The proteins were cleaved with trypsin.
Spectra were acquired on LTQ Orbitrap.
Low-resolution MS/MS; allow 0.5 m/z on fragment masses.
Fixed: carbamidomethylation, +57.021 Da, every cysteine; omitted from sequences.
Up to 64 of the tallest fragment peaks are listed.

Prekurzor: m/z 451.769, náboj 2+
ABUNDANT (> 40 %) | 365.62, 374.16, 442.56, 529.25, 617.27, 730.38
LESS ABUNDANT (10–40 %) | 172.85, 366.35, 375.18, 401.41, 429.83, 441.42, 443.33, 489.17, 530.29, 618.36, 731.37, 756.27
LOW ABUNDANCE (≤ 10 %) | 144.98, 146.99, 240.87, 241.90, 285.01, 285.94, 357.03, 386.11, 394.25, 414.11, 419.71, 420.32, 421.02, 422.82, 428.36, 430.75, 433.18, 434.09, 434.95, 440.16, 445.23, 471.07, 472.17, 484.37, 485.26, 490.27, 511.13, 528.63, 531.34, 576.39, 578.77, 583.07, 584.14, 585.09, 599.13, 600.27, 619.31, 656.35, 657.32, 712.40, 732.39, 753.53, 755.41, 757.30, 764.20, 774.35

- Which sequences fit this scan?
  TAIKDAGVK
Estimated probability: 99%

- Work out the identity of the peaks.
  {"144.98": "a2+", "146.99": "y1+", "365.62": "y7++", "374.16": "y4+", "375.18": "y4+ isotope", "401.41": "y8++", "414.11": "b4+", "442.56": "precursor-H2O++", "489.17": "y5+", "490.27": "y5+ isotope", "511.13": "b5-H2O+", "529.25": "b5+", "530.29": "b5+ isotope", "617.27": "y6+", "618.36": "y6+ isotope", "657.32": "b7+", "712.40": "y7-H2O+", "730.38": "y7+", "731.37": "y7+ isotope", "756.27": "b8+", "757.30": "b8+ isotope"}

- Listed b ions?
  b4, b5, b7 and b8.